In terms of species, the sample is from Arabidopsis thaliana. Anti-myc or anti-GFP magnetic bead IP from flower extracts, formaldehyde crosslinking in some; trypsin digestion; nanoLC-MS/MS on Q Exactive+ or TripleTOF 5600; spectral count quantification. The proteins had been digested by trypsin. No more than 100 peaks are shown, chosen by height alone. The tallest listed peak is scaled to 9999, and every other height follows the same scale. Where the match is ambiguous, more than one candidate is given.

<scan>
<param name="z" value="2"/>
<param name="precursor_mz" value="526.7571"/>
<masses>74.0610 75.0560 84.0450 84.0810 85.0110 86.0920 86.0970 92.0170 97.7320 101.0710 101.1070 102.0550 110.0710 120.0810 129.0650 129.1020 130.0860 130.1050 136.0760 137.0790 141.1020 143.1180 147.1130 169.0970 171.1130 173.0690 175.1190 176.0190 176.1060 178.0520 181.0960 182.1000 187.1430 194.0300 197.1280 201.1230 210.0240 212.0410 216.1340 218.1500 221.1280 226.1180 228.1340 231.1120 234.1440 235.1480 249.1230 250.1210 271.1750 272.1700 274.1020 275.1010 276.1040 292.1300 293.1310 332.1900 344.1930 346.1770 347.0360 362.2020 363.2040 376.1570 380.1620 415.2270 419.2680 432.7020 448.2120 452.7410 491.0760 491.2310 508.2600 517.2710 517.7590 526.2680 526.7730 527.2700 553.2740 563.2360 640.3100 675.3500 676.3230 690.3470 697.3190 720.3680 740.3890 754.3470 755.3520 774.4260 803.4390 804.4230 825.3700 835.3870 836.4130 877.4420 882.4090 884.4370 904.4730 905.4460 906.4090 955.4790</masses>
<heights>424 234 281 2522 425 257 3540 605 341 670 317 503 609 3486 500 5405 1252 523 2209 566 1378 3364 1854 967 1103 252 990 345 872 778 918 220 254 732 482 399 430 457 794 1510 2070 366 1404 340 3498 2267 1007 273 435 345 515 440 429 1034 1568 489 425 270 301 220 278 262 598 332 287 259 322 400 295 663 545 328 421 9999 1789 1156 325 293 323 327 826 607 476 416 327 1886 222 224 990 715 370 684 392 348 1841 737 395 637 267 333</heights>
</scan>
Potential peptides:
- GIGAGGSSYGAR (probable)
Modifications: none; Elemental formula: C43H69N15O16; Precursor error: -4.8 ppm; Explained intensity: 22%; Cleavages seen: 7 of 11; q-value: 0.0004; Source protein: Alcohol dehydrogenase transcription factor Myb/SANT-like family protein (At2g44730, O80512); Species: Arabidopsis thaliana; Neutral mass: 1051.500 Da; Stretches of unproven order: G1-I2, S8-A11
Annotation: [(175.12, "y1"), (553.27, "y5"), (640.31, "y6"), (697.32, "y7"), (754.35, "y8"), (882.41, "y10"), (171.11, "b2"), (228.13, "b3"), (432.70, "y10-18^2+"), (143.12, "a2"), (517.76, "parent-18^2+"), (292.13, "int(YGA)"), (86.10, "immonium L/I"), (136.08, "immonium Y"), (137.08, "immonium Y iso1"), (755.35, "y8 iso1")]